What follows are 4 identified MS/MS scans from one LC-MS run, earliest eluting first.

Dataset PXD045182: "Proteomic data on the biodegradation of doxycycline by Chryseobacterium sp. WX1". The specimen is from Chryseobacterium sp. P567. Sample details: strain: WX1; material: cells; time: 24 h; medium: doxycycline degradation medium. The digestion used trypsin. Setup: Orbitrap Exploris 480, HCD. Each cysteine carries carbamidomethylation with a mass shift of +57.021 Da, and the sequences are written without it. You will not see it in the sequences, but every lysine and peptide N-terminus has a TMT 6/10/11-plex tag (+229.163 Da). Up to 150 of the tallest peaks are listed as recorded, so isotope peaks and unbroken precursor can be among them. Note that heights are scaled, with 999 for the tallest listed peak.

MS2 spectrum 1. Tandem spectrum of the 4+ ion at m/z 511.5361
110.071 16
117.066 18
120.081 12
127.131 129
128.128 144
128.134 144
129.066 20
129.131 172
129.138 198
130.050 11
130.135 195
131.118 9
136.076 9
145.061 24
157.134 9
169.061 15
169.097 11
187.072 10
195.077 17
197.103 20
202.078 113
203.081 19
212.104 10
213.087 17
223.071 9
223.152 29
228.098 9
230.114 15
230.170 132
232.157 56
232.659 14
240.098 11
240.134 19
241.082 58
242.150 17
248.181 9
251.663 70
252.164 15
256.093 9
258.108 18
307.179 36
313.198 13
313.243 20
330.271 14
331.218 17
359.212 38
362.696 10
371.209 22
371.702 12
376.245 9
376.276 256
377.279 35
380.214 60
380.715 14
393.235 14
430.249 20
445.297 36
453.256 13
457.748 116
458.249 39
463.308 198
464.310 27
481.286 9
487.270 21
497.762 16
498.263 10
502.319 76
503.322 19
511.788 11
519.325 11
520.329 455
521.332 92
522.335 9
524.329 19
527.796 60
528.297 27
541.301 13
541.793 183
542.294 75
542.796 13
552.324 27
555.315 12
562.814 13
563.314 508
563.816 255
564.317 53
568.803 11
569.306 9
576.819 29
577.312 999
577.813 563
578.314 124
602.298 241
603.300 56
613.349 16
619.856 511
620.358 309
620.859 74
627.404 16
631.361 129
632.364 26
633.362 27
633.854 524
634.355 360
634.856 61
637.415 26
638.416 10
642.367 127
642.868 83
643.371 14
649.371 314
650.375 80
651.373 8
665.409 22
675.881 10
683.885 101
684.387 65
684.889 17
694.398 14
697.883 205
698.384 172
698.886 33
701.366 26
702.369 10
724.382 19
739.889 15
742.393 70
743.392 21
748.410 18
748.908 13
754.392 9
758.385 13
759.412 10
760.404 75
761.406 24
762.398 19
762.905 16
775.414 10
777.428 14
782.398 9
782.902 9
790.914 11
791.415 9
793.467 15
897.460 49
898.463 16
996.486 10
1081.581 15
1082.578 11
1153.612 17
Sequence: EAGDVGRPAALQEGSK (99%)
Fragment assignments: 117.066 internal GS-CO, 127.131 tag reporter, 128.128 tag reporter, 128.134 tag reporter, 129.066 internal AG, 129.131 tag reporter, 129.138 tag reporter, 130.135 tag reporter, 145.061 internal GS, 169.061 internal EG-H2O, 169.097 internal PA, 187.072 internal EG, 223.152 y2-H2O 2+, 230.114 internal QE-CO, 230.170 intact tag, 232.157 y2 2+, 232.659 y2 2+ iso1, 240.098 internal QE-H2O, 240.134 internal PAA, 242.150 internal LQ, 251.663 y3-H2O 2+, 252.164 y3-H2O 2+ iso1, 258.108 internal QE, 313.198 internal VGR, 331.218 a1, 359.212 b1, 376.276 y1, 377.279 y1 iso1, 380.214 y5-H2O 2+, 380.715 y5-H2O 2+ iso1, 430.249 b2, 445.297 y2-H2O, 457.748 b7 2+, 458.249 b7 2+ iso1, 463.308 y2, 464.310 y2 iso1, 487.270 b3, 497.762 b8-NH3 2+, 498.263 b8-NH3 2+ iso1, 502.319 y3-H2O, 503.322 y3-H2O iso1, 520.329 y3, 521.332 y3 iso1, 522.335 y3 iso2, 541.793 b9 2+, 542.294 b9 2+ iso1, 542.796 b9 2+ iso2, 568.803 b10-NH3 2+, 569.306 b10-NH3 2+ iso1, 577.312 b10 2+, 577.813 b10 2+ iso1, 578.314 b10 2+ iso2, 602.298 b4, 603.300 b4 iso1, 631.361 y4-H2O, 632.364 y4-H2O iso1, 633.854 b11 2+, 634.355 b11 2+ iso1, 634.856 b11 2+ iso2, 649.371 y4, 650.375 y4 iso1, 651.373 y4 iso2, 697.883 b12 2+, 698.384 b12 2+ iso1, 698.886 b12 2+ iso2, 701.366 b5, 702.369 b5 iso1, 758.385 b6, 759.412 y5-H2O, 760.404 y5-NH3, 761.406 y5-NH3 iso1, 762.398 b13 2+, 762.905 b13 2+ iso1, 777.428 y5, 782.398 b14-NH3 2+, 782.902 b14-NH3 2+ iso1, 790.914 b14 2+, 791.415 b14 2+ iso1, 897.460 b7-NH3, 898.463 b7-NH3 iso1, 1153.612 b10

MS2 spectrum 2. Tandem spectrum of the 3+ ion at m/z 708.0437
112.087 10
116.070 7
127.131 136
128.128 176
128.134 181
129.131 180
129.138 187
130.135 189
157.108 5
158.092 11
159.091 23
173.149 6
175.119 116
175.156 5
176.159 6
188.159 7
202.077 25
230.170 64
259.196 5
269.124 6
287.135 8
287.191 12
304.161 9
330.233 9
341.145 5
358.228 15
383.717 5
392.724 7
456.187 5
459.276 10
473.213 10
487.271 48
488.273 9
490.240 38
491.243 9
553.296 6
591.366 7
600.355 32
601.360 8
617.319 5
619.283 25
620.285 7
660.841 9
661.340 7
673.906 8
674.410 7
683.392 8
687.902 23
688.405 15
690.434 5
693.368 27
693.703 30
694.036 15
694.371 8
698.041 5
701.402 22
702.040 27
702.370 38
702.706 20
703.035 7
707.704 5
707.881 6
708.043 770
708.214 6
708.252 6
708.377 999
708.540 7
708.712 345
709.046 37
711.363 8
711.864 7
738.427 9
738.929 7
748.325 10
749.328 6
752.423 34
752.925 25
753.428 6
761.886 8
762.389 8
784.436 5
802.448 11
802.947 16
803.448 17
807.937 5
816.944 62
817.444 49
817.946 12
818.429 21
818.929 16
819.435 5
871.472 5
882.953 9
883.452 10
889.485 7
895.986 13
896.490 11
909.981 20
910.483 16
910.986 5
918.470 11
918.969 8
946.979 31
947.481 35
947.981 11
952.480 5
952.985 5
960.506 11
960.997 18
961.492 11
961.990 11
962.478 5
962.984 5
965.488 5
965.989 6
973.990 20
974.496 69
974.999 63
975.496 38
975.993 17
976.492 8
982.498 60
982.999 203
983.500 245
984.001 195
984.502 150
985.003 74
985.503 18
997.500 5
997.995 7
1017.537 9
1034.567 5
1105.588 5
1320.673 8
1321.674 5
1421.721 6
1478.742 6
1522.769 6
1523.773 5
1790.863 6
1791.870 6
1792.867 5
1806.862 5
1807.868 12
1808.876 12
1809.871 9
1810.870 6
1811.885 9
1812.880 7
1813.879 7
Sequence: GAELTTSQKEEWER (99%)
Fragment assignments: 112.087 imm R-NH3, 127.131 tag reporter, 128.128 tag reporter, 128.134 tag reporter, 129.131 tag reporter, 129.138 tag reporter, 130.135 tag reporter, 157.108 y1-H2O, 158.092 y1-NH3, 159.091 imm W, 175.119 y1, 230.170 intact tag, 259.196 a1, 287.135 y2-NH3, 287.191 b1, 304.161 y2, 330.233 a2, 358.228 b2, 459.276 a3, 473.213 y3-NH3, 487.271 b3, 488.273 b3 iso1, 490.240 y3, 491.243 y3 iso1, 553.296 y6 2+, 600.355 b4, 601.360 b4 iso1, 617.319 y7 2+, 619.283 y4, 620.285 y4 iso1, 660.841 y8 2+, 661.340 y8 2+ iso1, 683.392 b5-H2O, 687.902 b9 2+, 688.405 b9 2+ iso1, 701.402 b5, 702.040 precursor-H2O 3+, 702.370 precursor-NH3 3+, 702.706 precursor-NH3 3+ iso1, 703.035 precursor-NH3 3+ iso2, 708.043 precursor 3+, 708.377 precursor 3+ iso1, 708.712 precursor 3+ iso2, 709.046 precursor 3+ iso3, 711.363 y9 2+, 711.864 y9 2+ iso1, 748.325 y5, 749.328 y5 iso1, 752.423 b10 2+, 752.925 b10 2+ iso1, 753.428 b10 2+ iso2, 761.886 y10 2+, 762.389 y10 2+ iso1, 784.436 b6-H2O, 802.448 b6, 807.937 b11-H2O 2+, 816.944 b11 2+, 817.444 b11 2+ iso1, 817.946 b11 2+ iso2, 818.429 y11 2+, 818.929 y11 2+ iso1, 819.435 y11 2+ iso2, 871.472 b7-H2O, 882.953 y12 2+, 883.452 y12 2+ iso1, 889.485 b7, 909.981 b12 2+, 910.483 b12 2+ iso1, 910.986 b12 2+ iso2, 918.470 y13 2+, 918.969 y13 2+ iso1, 1017.537 b8, 1105.588 y6, 1320.673 y8, 1321.674 y8 iso1, 1421.721 y9, 1522.769 y10, 1523.773 y10 iso1

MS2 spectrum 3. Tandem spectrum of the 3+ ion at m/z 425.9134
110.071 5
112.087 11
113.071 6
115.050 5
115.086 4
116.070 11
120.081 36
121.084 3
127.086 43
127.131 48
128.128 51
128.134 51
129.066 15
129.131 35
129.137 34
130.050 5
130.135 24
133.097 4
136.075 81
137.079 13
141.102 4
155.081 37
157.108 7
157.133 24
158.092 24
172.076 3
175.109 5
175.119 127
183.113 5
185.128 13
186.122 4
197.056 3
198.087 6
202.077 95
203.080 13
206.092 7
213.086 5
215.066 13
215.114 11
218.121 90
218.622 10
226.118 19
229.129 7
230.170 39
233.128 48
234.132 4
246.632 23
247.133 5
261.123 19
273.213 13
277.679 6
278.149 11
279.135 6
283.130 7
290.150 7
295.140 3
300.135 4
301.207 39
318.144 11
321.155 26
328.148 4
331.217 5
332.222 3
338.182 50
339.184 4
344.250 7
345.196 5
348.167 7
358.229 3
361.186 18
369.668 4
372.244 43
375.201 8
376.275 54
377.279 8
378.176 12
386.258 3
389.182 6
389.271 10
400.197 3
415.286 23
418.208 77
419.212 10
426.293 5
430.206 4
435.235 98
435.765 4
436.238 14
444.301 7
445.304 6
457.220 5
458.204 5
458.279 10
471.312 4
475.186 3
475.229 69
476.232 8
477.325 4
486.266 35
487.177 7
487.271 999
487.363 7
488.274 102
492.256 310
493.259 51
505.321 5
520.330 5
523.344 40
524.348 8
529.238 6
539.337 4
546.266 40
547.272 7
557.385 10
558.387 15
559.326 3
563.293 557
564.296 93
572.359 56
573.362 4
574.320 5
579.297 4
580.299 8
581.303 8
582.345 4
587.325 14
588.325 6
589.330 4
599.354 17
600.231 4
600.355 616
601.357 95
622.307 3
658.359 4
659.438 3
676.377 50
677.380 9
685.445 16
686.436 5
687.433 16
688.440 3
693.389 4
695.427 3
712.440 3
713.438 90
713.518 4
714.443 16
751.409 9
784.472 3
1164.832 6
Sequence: AADLLAGPYR (99%)
Fragment assignments: 112.087 imm R-NH3, 127.086 internal GP-CO, 127.131 tag reporter, 128.128 tag reporter, 128.134 tag reporter, 129.066 internal AG, 129.131 tag reporter, 129.137 tag reporter, 130.135 tag reporter, 136.075 imm Y, 137.079 imm Y iso1, 155.081 internal GP, 157.108 y1-H2O, 157.133 internal LA-CO, 158.092 y1-NH3, 175.119 y1, 185.128 internal LA, 218.121 y3 2+, 218.622 y3 2+ iso1, 226.118 internal AGP, 230.170 intact tag, 233.128 internal PY-CO, 234.132 internal PY-CO iso1, 246.632 y4 2+, 247.133 y4 2+ iso1, 261.123 internal PY, 273.213 a1, 301.207 b1, 318.144 internal GPY, 321.155 y2-NH3, 338.182 y2, 339.184 y2 iso1, 344.250 a2, 372.244 b2, 389.182 internal AGPY, 418.208 y3-NH3, 419.212 y3-NH3 iso1, 435.235 y3, 436.238 y3 iso1, 475.229 y4-NH3, 476.232 y4-NH3 iso1, 487.271 b3, 488.274 b3 iso1, 492.256 y4, 493.259 y4 iso1, 546.266 y5-NH3, 547.272 y5-NH3 iso1, 563.293 y5, 564.296 y5 iso1, 572.359 a4, 573.362 a4 iso1, 582.345 b4-H2O, 600.355 b4, 601.357 b4 iso1, 676.377 y6, 677.380 y6 iso1, 685.445 a5, 695.427 b5-H2O, 713.438 b5, 714.443 b5 iso1, 784.472 b6

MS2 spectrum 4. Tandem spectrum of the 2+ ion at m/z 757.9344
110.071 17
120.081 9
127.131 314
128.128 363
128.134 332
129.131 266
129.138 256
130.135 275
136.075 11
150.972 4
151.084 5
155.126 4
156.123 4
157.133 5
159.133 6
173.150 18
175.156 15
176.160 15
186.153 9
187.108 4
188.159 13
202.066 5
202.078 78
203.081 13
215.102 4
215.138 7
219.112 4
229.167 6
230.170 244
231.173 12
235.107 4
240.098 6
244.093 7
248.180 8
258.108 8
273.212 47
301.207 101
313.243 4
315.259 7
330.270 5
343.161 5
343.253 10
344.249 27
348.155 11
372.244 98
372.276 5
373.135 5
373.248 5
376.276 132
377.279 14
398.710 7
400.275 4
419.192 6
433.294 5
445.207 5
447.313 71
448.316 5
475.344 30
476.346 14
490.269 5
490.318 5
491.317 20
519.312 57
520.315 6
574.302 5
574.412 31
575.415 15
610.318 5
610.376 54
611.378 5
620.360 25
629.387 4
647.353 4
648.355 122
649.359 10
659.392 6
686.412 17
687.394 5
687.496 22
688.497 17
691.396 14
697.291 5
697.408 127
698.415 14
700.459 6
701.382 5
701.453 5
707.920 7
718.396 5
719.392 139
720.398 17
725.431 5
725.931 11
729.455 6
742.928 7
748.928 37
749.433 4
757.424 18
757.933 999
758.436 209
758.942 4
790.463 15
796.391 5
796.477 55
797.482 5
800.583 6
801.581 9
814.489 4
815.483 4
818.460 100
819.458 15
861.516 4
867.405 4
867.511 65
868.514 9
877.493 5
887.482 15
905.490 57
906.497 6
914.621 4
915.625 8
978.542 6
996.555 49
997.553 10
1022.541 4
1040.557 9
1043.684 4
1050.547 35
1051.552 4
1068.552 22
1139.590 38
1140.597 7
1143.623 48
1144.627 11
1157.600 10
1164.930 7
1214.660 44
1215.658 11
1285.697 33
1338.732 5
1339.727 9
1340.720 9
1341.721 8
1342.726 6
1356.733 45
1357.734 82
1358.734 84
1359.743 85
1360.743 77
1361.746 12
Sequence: AAFEAVSYAK (99%)
Fragment assignments: 120.081 imm F, 127.131 tag reporter, 128.128 tag reporter, 128.134 tag reporter, 129.131 tag reporter, 129.138 tag reporter, 130.135 tag reporter, 136.075 imm Y, 187.108 internal VS, 219.112 internal AF, 230.170 intact tag, 231.173 intact tag iso1, 235.107 internal YA, 273.212 a1, 301.207 b1, 344.249 a2, 348.155 internal AFE, 372.244 b2, 373.248 b2 iso1, 376.276 y1, 377.279 y1 iso1, 419.192 internal AFEA, 447.313 y2, 448.316 y2 iso1, 490.269 y7-NH3 2+, 491.317 a3, 519.312 b3, 520.315 b3 iso1, 610.376 y3, 611.378 y3 iso1, 620.360 a4, 648.355 b4, 649.359 b4 iso1, 691.396 a5, 697.408 y4, 698.415 y4 iso1, 701.382 b5-H2O, 719.392 b5, 720.398 b5 iso1, 748.928 precursor-H2O 2+, 749.433 precursor-H2O 2+ iso1, 757.933 precursor 2+, 758.436 precursor 2+ iso1, 758.942 precursor 2+ iso2, 790.463 a6, 796.477 y5, 797.482 y5 iso1, 818.460 b6, 819.458 b6 iso1, 867.511 y6, 868.514 y6 iso1, 877.493 a7, 887.482 b7-H2O, 905.490 b7, 906.497 b7 iso1, 978.542 y7-H2O, 996.555 y7, 997.553 y7 iso1, 1040.557 a8, 1050.547 b8-H2O, 1051.552 b8-H2O iso1, 1068.552 b8, 1139.590 b9, 1140.597 b9 iso1, 1143.623 y8, 1144.627 y8 iso1, 1214.660 y9, 1215.658 y9 iso1